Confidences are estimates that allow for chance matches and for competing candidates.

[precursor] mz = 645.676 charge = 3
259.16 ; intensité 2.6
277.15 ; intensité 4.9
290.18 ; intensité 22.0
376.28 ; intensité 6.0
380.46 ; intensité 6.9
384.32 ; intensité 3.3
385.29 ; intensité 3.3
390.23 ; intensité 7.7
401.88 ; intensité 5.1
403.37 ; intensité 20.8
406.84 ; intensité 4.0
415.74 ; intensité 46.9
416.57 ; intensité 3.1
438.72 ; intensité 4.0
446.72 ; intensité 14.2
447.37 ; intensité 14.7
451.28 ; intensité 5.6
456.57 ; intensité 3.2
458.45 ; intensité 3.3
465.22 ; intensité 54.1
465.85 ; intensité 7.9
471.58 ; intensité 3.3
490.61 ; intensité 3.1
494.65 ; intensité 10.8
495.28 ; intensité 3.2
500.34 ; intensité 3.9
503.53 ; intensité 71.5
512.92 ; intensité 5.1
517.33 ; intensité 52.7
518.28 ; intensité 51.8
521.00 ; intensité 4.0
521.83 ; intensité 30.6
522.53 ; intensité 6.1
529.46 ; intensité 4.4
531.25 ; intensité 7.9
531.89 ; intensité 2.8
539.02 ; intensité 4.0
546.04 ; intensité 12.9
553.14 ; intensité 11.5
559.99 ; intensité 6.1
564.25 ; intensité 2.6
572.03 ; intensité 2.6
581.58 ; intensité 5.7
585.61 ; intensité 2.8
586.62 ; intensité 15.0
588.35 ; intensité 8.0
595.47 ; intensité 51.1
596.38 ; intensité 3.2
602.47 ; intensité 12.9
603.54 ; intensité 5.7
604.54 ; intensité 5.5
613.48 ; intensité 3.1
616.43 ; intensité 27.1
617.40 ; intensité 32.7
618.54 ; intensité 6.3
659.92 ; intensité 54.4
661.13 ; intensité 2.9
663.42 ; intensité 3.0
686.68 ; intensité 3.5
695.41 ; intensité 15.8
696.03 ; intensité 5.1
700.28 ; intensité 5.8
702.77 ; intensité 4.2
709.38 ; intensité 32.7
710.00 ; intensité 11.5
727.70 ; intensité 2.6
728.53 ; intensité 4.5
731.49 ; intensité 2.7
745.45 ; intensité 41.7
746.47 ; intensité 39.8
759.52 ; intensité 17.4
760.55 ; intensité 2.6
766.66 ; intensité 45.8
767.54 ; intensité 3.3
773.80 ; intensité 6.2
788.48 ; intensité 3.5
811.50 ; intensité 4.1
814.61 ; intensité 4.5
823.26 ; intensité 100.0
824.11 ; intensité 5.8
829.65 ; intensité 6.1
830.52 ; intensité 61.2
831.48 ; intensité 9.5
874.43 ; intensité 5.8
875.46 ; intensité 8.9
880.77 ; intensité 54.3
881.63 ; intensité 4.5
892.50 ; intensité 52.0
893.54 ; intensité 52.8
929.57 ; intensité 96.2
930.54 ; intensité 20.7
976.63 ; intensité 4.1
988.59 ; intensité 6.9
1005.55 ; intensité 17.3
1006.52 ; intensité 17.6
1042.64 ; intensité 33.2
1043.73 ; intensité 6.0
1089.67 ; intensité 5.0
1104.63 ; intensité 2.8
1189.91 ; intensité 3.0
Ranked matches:
  RQVFVEAVIM(ox)EVNLDR isolated at M+1 [65%]
  RQVFVEAVIM(ox)EVN(deam)LDR [25%]
The 1 Da shift has two readings: isotope or deamidation.
Annotated peaks (top candidate): y2 290.18; y3 403.37; y4 517.33; y5 616.43; y6 745.45; y7 892.50; y7++ 446.72; y8 1005.55; y8++ 503.53; y9 1104.63; y9++ 553.14; y10++ 588.35; b3 384.32; b6 759.52; b7 830.52; b7++ 415.74; b8 929.57; b8++ 465.22; b9 1042.64; b9++ 521.83; b10++ 595.47; b11++ 659.92; b12++ 709.38; b13++ 766.66; b14++ 823.26; b15++ 880.77; y4-NH3 500.34; y7-H2O 874.43; y7-NH3 875.46; b10-H2O++ 586.62; a5 602.47; b6 iso1 760.55; b7 iso1 831.48; b8 iso1 930.54; b9 iso1 1043.73

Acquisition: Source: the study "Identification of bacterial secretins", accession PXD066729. Sample details: organism: Myxococcus xanthus; strain: DK1622; material: cell envelope. The proteins were cleaved with trypsin. The instrument in this experiment was LTQ Orbitrap Elite; ions were fragmented by CID. The fragment scans are low resolution (about ±0.5 m/z).